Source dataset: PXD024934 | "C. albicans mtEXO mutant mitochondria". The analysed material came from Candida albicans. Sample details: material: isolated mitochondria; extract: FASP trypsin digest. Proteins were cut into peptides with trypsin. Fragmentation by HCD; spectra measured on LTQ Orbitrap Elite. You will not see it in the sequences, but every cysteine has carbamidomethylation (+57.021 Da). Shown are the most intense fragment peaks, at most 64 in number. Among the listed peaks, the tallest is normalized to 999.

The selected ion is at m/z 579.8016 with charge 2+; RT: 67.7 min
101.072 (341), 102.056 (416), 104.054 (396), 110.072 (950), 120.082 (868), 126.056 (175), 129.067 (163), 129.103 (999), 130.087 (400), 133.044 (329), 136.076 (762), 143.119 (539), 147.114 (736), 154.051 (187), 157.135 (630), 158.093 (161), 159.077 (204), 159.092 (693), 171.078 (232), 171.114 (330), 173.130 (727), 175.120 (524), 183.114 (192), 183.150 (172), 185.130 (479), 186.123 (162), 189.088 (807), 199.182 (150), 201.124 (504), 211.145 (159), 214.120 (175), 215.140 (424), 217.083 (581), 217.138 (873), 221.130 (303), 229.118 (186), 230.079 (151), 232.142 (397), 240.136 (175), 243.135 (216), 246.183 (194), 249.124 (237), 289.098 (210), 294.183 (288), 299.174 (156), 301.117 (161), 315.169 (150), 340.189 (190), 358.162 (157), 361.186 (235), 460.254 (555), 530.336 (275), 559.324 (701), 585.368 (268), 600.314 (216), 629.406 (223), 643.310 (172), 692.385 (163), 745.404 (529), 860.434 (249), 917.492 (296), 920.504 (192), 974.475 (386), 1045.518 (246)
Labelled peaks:
mz,ion
102.056,Imm-E
157.135,a(2)
158.093,y(1)-17
159.092,Imm-W
175.120,y(1)
185.130,b(2)
232.142,y(2)
299.174,b(3)
301.117,AND internal
361.186,y(3)
460.254,y(4)
559.324,y(5)
745.404,y(6)
860.434,y(7)
974.475,y(8)
1045.518,y(9)
Peptide matches: {"LANDWVVEGR": "confident"}
Modified residues: none
Monoisotopic mass: 1157.5829 Da
Precursor error: +4.9 ppm
Share of listed intensity explained: 28%
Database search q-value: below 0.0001
Measured neutral mass: 1157.589 Da
Stretches of unproven order: none